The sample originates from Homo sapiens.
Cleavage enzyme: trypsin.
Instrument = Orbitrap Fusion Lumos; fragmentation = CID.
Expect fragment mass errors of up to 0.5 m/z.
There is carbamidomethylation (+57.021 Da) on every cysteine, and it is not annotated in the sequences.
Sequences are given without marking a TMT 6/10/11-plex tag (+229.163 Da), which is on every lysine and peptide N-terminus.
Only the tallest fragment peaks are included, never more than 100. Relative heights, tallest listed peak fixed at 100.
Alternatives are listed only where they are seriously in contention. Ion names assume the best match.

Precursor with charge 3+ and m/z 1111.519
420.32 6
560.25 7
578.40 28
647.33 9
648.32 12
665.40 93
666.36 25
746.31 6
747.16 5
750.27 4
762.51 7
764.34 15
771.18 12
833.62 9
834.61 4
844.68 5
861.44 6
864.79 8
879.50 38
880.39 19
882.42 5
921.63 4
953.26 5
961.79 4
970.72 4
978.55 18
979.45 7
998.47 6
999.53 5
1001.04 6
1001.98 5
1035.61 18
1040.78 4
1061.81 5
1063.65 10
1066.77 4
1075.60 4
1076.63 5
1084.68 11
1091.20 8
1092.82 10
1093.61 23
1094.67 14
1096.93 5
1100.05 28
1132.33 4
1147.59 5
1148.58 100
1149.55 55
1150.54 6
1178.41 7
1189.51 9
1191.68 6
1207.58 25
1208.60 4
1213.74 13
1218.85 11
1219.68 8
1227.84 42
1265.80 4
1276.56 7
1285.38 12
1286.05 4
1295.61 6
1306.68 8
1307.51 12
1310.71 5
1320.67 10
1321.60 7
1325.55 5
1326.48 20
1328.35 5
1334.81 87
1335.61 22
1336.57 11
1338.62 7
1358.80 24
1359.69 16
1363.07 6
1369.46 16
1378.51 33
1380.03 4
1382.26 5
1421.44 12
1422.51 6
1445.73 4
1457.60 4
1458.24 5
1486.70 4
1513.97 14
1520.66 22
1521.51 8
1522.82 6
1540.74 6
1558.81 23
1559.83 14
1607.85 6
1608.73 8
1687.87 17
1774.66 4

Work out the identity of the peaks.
{"420.32": "y3", "578.40": "y5", "665.40": "y6", "764.34": "y7", "879.50": "y8", "978.55": "y9", "1093.61": "y10", "1207.58": "y11", "1338.62": "y12", "762.51": "b5", "833.62": "b6", "1035.61": "b8", "1148.58": "b9", "1358.80": "b11", "1445.73": "b12", "1558.81": "b13", "1687.87": "b14", "844.68": "b14^2", "1063.65": "b17^2", "1227.84": "b20^2", "1285.38": "b21^2", "1334.81": "b22^2", "1522.82": "b26^2", "647.33": "y6-H2O", "861.44": "y8-H2O", "1075.60": "y10-H2O", "1076.63": "y10-NH3", "1189.51": "y11-H2O", "1320.67": "y12-H2O", "1218.85": "b20-H2O^2", "1369.46": "b23-H2O^2", "1513.97": "b26-H2O^2", "648.32": "y6-NH3 or b4", "1378.51": "b23^2 or y25^2", "666.36": "y6 M+1", "834.61": "b6 M+1", "880.39": "y8 M+1", "979.45": "y9 M+1", "1094.67": "y10 M+1", "1149.55": "b9 M+1", "1208.60": "y11 M+1", "1359.69": "b11 M+1", "1559.83": "b13 M+1"}

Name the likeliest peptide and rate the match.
{"LM(+15.99)SANASDLPLSIECFMNDVDVSGTMNR": "99%"}

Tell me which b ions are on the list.
b5, b6, b8, b9, b11, b12, b13, b14, b17, b20, b21, b22 and b26.

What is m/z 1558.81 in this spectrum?
It is b13 at m/z 1558.81: the first 13 residues (LMSANASDLPLSI), charge 1+.

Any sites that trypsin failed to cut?
Missed cleavages: none.